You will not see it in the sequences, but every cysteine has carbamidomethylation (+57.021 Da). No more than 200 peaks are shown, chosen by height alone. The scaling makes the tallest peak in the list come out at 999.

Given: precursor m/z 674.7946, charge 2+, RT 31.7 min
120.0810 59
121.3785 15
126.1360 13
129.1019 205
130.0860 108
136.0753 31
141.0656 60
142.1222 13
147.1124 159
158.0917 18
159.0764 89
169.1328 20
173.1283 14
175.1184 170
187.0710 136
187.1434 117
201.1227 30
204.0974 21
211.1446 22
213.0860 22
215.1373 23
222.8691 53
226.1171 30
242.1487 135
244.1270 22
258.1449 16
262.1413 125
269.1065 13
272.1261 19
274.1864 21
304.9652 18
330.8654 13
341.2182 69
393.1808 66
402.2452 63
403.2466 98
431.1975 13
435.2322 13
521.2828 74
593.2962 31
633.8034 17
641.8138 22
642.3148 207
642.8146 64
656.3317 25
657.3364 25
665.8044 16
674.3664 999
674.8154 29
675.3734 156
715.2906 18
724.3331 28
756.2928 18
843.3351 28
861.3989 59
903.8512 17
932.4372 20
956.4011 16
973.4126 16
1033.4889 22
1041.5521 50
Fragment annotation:
y1 +K	147.1124
y2 +D	262.1413
y3 +M	393.1808
y5 +SL	593.2962
y6 +M	724.3331
y7 +H	861.3989
y7²⁺	431.1975
y8 +A	932.4372
y9 +T	1033.4889
b2 +GE	187.0710
b7	756.2928
b8 +S	843.3351
b9 +L	956.4011
y1-H2O	129.1019
y1-NH3	130.0860
y2-H2O	244.1270
a2	159.0764
parent-H2O²⁺	665.8044
Call: GEETAHMSLMDK
Match confidence: 0.99
Mods: none
Molecular formula: C54H89N15O21S2
Monoisotopic mass: 1347.5799 Da
Explained intensity: 28%
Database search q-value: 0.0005
From protein: Replication factor C subunit 1 (Rfc1, P35601)
Residues: 843-854
Taxon: Mus musculus
Neutral mass: 1347.575 Da
Termini: one end was not made by the enzyme

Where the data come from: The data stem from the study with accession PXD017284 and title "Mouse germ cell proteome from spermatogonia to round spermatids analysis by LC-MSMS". Sample origin: Mus musculus. Conditions of this sample: material: male germ cells; fraction: fraction 2. The digestion used trypsin. MS instrument: Q Exactive HF | fragmentation: HCD.